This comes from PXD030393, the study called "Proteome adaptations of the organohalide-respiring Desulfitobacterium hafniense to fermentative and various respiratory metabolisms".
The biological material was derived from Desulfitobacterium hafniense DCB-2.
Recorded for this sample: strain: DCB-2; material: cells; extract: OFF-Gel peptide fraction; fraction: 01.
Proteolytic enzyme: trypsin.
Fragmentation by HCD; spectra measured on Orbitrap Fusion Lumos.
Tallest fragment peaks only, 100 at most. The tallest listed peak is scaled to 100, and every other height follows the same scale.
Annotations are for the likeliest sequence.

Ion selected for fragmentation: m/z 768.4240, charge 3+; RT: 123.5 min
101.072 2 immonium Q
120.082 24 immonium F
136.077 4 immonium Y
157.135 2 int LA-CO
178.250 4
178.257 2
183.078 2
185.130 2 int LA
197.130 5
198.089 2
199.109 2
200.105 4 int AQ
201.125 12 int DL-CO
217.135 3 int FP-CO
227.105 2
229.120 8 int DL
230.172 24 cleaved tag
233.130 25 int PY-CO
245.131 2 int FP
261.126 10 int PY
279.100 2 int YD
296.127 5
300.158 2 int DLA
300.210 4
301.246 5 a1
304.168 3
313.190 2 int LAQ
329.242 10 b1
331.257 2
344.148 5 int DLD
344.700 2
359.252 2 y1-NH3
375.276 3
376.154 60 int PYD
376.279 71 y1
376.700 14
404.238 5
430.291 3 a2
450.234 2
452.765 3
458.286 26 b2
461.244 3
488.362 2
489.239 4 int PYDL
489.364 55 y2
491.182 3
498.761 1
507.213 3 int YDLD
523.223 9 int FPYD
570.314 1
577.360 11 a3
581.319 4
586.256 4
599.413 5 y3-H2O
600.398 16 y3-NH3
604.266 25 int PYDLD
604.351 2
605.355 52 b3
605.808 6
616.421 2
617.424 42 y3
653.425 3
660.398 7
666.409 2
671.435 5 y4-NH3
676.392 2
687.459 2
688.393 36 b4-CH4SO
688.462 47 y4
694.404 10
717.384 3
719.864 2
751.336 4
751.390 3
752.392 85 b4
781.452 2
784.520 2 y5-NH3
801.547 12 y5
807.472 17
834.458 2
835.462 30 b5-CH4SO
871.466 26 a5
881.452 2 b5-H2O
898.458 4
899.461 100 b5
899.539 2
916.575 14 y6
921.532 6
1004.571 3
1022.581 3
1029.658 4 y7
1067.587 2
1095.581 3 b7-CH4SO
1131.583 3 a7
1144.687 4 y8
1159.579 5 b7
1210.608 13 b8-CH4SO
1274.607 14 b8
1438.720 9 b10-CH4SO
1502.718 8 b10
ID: [+229.1629]-VEFM[+15.9949]FPYDLDLAQLK[+229.1629] (confidence 0.99)
PTMs: a TMT 6/10/11-plex tag on the N-terminus, oxidation on M4 and a TMT 6/10/11-plex tag on K15; Precursor mass error: +7.7 ppm; Share of listed intensity explained: 85%; Source protein: Hydroxypyruvate isomerase (Dhaf_1174, B8G117); Protein positions: 36-50; Species: Desulfitobacterium hafniense